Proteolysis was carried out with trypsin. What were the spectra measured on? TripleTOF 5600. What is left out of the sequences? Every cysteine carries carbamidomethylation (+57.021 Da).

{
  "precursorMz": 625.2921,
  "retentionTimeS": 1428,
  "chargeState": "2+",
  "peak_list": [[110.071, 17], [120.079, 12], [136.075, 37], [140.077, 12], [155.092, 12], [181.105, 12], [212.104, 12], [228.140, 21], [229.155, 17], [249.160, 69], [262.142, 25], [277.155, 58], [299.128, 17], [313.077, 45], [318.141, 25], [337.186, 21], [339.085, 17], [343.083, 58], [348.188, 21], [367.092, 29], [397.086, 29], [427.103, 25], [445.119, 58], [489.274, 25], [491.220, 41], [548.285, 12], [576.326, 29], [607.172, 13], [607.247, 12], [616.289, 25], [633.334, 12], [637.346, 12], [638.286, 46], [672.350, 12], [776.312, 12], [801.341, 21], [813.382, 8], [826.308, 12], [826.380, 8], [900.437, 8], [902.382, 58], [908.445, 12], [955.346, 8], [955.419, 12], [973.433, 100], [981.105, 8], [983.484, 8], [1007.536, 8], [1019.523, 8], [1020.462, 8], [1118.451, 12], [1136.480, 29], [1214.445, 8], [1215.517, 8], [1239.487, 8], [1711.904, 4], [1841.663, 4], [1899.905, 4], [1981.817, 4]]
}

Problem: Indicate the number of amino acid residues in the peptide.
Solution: The peptide is 11 residues long.

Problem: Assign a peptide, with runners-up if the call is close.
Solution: IYATYFGGDDK 0.99

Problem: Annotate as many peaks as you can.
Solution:
262.14,y(2)
638.29,y(6)
801.34,y(7)
902.38,y(8)
973.43,y(9)
1136.48,y(10)
277.16,b(2)
348.19,b(3)
955.42,y(9)-H2O
249.16,a(2)
616.29,prec-H2O 2+
120.08,F immonium
136.08,Y immonium